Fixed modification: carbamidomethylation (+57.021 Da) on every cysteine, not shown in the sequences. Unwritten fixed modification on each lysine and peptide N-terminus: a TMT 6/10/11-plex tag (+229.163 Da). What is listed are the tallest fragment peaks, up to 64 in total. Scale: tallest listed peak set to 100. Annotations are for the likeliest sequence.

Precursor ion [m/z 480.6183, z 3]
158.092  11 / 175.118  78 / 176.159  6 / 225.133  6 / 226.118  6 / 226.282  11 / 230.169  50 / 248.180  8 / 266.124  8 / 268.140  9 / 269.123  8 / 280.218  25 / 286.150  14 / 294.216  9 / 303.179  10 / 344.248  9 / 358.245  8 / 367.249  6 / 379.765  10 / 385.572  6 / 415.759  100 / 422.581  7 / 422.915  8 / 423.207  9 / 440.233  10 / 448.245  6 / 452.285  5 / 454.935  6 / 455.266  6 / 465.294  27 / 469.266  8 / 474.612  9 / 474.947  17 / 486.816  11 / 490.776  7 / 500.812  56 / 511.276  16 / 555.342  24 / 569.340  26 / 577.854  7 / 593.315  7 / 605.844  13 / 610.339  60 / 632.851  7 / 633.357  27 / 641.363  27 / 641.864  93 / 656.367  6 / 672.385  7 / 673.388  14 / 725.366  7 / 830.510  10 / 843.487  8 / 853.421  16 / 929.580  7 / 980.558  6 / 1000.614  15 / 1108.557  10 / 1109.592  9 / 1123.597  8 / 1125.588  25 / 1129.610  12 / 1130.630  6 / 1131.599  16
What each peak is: 175.118: y(1) +R; 303.179: y(2) +Q; 440.233: y(3) +H; 511.276: y(4) +A; 610.339: y(5) +V; 725.366: y(6) +D; 853.421: y(7) +Q; 294.216: b(1)^2+ +K; 358.245: b(2)^2+ +Q; 830.510: b(3) +D; 415.759: b(3)^2+; 929.580: b(4) +V; 465.294: b(4)^2+; 1000.614: b(5) +A; 500.812: b(5)^2+; 569.340: b(6)^2+ +H; 158.092: y(1)-NH3; 286.150: y(2)-NH3; 423.207: y(3)-NH3; 593.315: y(5)-NH3; 474.612: parent-H2O^3+; 474.947: parent-NH3^3+; 266.124: internal HQ; 230.169: tag ion
Matches: {"KQDVAHQR": 0.99}
Mods: only the fixed ones; Precursor error: -5.5 ppm; Share of listed intensity explained: 54%; Bond coverage: 7 of 7; From protein: Serine/threonine-protein kinase ATR (ATR, Q13535); Organism: Homo sapiens; Precursor neutral mass: 1438.833 Da; Order not fixed by the main ion series: none

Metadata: Sample from Homo sapiens. Conditions of this sample: strain: SaOS-2; material: osteosarcoma cells; tmt mix: MST4 overexpression and empty vector control, three replicates each. Protease for the digest: trypsin. Peptides were fragmented with HCD and the spectra were recorded on Orbitrap Fusion.